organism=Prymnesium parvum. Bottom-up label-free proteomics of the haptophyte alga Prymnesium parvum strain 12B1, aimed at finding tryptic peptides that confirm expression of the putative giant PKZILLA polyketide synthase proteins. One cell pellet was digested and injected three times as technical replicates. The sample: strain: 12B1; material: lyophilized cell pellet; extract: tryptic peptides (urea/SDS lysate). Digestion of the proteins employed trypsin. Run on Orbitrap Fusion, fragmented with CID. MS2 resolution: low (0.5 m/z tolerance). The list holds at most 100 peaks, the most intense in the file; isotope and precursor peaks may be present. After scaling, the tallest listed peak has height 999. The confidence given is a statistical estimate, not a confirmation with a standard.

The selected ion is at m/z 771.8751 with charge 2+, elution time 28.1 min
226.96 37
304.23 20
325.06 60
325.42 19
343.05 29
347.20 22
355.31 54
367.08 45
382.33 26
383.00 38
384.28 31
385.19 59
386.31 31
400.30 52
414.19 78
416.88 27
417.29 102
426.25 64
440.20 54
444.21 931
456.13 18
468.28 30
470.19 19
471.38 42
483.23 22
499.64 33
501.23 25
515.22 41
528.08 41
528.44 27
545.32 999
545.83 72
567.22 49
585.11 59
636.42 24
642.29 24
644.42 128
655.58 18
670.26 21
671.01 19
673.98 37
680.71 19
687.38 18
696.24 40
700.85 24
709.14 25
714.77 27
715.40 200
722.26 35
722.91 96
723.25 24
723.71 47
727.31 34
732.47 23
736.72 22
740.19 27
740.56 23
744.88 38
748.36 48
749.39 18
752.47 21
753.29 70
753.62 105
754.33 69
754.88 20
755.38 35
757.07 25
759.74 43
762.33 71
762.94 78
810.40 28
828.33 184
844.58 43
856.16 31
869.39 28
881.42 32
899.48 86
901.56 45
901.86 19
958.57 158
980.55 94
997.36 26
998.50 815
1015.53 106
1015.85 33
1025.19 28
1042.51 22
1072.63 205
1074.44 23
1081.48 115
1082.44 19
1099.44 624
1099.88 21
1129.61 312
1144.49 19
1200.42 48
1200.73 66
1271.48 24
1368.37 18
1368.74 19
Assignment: AAEAAGGGGGEAVTPTAR, 0.99
Mods: none; Elemental formula: C62H103N21O25; Calculated monoisotopic mass: 1541.7434 Da; Share of listed intensity explained: 67%; Protein match: Gfo/Idh/MocA-like oxidoreductase N-terminal domain-containing protein (AB1Y20_002626, A0AB34J9M0); Species: Prymnesium parvum; Order not fixed by the main ion series: E3-A5, T16-A17
Labelled peaks: 347.20 is y(3); 414.19 is b(5); 426.25 is y(4)-H2O; 444.21 is y(4); 545.32 is y(5); 567.22 is b(8)-H2O; 642.29 is b(9); 644.42 is y(6); 700.85 is y(16)^2; 715.40 is y(7); 762.94 is p-H2O^2; 810.40 is b(11)-H2O; 828.33 is b(11); 844.58 is y(8); 881.42 is b(12)-H2O; 899.48 is b(12); 901.56 is y(9); 958.57 is y(10); 980.55 is b(13)-H2O; 998.50 is b(13); 1015.53 is y(11); 1072.63 is y(12); 1081.48 is b(14)-H2O; 1082.44 is b(14)-H2O 13C; 1099.44 is b(14); 1129.61 is y(13); 1368.74 is b(17)